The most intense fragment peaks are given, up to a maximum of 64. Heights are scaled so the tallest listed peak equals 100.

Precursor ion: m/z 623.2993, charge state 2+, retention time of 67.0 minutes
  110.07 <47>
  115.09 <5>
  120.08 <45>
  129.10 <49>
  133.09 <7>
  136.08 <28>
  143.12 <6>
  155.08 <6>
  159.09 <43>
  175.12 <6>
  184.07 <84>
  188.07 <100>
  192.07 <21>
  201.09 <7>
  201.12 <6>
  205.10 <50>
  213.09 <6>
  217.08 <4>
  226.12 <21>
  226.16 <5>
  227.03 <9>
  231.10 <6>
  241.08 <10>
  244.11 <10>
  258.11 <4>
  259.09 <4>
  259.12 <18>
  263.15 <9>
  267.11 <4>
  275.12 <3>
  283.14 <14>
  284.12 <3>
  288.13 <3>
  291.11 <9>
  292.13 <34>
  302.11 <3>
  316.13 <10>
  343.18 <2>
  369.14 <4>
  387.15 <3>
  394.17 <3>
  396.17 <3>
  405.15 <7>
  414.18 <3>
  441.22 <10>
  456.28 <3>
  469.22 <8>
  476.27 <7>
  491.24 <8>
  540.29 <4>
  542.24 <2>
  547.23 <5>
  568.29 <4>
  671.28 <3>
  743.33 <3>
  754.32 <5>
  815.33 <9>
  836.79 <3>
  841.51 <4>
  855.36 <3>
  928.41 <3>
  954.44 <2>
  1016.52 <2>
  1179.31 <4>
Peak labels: 110.07 -> imm H | 120.08 -> imm F | 159.09 -> imm W | 205.10 -> y1 | 267.11 -> b2 | 396.17 -> b3-H2O | 414.18 -> b3 | 542.24 -> b4 | 671.28 -> b5 | 754.32 -> b6-H2O | 928.41 -> b8
Top candidate: HEFQETVGLW
Conf.: confident
PTMs: none
Elemental formula: C58H80N14O17
Theoretical neutral mass: 1244.5826 Da
Explained intensity: 25%
Protein: Ectopic P granules protein 5 homolog (EPG5, Q9HCE0)
Precursor neutral mass: 1244.584 Da

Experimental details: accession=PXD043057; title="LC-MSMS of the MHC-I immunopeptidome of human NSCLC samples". Organism of origin: Homo sapiens. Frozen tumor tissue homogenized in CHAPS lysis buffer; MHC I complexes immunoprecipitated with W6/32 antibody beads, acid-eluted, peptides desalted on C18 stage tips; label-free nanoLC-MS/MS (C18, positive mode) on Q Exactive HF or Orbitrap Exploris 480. Experimental condition: material: lung tumor tissue; clinical group: non-small cell lung carcinoma; extract: MHC class I immunoprecipitation (W6/32), eluted peptides. The samples were not digested with a protease.